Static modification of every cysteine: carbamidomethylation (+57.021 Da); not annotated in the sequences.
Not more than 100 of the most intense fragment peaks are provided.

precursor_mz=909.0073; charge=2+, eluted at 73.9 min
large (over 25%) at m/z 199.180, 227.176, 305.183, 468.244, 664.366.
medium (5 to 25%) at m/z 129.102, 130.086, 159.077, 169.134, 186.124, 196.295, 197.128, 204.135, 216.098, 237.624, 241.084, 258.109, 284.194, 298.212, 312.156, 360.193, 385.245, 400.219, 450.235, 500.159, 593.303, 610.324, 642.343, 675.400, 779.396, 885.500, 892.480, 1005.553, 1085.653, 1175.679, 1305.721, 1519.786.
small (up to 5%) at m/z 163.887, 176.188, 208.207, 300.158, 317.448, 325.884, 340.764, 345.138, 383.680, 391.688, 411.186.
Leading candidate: LLASQEGLLLDPVYTGK (confidence 99%)
Mods: none
Chemical formula: C83H137N19O26
Calculated monoisotopic mass: 1815.9982 Da
Precursor mass error: +1.0 ppm
Intensity explained: 81%
Bonds covered: 11 of 16
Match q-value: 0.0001
Precursor neutral mass: 1816.000 Da
Annotation: 129.102: y1-H2O, 130.086: y1-NH3, 159.077: internal AS, 169.134: internal PV-CO, 186.124: y2-H2O, 197.128: internal PV, 199.180: a2, 204.135: y2, 216.098: internal SQ, 227.176: b2, 258.109: internal QE, 298.212: b3, 300.158: internal EGL, 305.183: y3, 312.156: internal DPV, 345.138: internal SQE, 360.193: internal PVY, 385.245: b4, 400.219: internal LASQ, 450.235: y4-H2O, 468.244: y4, 642.343: b6, 664.366: y6, 779.396: y7, 892.480: y8, 1005.553: y9, 1175.679: y11, 1519.786: y14

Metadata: Enzymatic digestion was performed using trypsin. Which instrument and fragmentation? Q Exactive and HCD.